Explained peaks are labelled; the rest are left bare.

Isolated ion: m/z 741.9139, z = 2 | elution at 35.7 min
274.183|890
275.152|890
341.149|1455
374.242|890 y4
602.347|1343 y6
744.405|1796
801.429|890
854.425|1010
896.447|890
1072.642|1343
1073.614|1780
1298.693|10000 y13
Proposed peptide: LAPENTLAAIDVGAK - tentative

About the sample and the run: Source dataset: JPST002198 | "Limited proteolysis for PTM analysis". Digested with trypsin. Spectrometer: TripleTOF 5600.